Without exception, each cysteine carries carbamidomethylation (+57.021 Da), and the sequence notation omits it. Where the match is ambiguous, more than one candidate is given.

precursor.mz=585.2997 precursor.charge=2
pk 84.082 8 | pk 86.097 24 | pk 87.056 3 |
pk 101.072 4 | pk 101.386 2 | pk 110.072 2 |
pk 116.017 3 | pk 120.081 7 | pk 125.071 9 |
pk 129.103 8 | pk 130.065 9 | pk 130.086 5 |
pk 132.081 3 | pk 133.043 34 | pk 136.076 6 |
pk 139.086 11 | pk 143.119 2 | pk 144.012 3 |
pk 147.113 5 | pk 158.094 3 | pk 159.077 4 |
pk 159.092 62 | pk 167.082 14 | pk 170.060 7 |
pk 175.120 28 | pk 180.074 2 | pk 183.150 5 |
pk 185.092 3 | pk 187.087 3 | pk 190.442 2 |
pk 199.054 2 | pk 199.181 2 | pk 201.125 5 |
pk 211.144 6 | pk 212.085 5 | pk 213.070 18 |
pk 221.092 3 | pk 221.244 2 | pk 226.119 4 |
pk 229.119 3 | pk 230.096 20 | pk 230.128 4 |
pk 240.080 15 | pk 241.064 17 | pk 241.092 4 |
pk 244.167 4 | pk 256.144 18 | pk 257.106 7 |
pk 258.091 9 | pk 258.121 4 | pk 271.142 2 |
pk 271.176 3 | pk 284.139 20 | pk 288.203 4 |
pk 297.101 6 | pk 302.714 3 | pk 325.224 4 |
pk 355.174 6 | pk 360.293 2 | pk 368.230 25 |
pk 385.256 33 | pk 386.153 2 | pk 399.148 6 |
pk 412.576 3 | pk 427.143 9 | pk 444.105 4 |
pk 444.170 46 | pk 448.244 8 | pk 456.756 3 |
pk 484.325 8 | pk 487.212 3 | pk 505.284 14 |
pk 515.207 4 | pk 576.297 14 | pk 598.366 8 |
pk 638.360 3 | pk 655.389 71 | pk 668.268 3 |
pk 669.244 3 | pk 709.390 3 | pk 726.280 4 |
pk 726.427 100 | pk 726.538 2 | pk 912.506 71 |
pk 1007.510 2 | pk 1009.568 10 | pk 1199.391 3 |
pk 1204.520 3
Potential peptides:
  CPWAGNVPIR, high
PTMs: only the fixed ones
Formula: C52H80N16O13S
Monoisotopic mass: 1168.5811 Da
Mass error: +3.2 ppm
Bond coverage: 9 of 9
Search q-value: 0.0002
Taxon: Caenorhabditis elegans
Residues whose order the peaks leave open: none
Ions assigned: y7 at 726.43, y6 at 655.39, y8 at 912.51, Imm-W at 159.09, b3 at 444.17, a1 at 133.04, y3 at 385.26, y1 at 175.12, y3-17 at 368.23, Imm-L/I at 86.10, int. PW at 284.14, a2 at 230.10, int. PW-28 at 256.14, b2-18 at 240.08, precursor-18(2+) at 576.30, y9(2+) at 505.28, y9 at 1009.57, b2 at 258.09, y8-17(2+) at 448.24, y4 at 484.33, y5 at 598.37, int. PWA at 355.17, int. PI at 211.14, int. PI-28 at 183.15, y2 at 288.20, b4 at 515.21, b6-17 at 669.24, y6-17 at 638.36, a4 at 487.21, y8(2+) at 456.76, Imm-N at 87.06, y1-17 at 158.09, b6-18 at 668.27, y2-17 at 271.18, int. GNV at 271.14

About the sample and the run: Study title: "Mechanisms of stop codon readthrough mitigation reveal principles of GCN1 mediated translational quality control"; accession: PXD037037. Species listed for the study: Caenorhabditis elegans and Homo sapiens. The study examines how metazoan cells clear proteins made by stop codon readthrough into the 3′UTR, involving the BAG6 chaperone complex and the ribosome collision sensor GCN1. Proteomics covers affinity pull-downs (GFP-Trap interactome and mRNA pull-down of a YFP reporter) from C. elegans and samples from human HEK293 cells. The peptides come from proteins digested with trypsin. The fragmentation method was HCD, and the measurements were made on Q Exactive HF.